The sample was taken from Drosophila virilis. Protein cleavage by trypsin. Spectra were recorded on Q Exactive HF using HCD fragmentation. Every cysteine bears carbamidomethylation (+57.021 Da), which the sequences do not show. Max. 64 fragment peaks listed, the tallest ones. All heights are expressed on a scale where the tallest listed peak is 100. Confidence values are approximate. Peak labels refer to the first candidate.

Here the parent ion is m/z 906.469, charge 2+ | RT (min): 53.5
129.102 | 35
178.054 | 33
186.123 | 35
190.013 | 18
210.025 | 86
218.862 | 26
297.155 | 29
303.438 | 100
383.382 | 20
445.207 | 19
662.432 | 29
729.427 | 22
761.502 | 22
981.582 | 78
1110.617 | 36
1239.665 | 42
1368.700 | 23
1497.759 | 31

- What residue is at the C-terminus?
  Lysine (K).

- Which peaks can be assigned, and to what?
  662.432 is y5+, 761.502 is y6+ +V, 981.582 is y8+ +GY, 1110.617 is y9+ +E, 1239.665 is y10+ +E, 1368.700 is y11+ +E, 1497.759 is y12+ +E, 186.123 is b2+ +GK, 129.102 is y1-H2O+, 297.155 is b3-H2O+

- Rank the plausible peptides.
  GKEEEEEGYVLFVRK - probable, 90%

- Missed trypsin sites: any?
  After K2 and R14; 2 in total.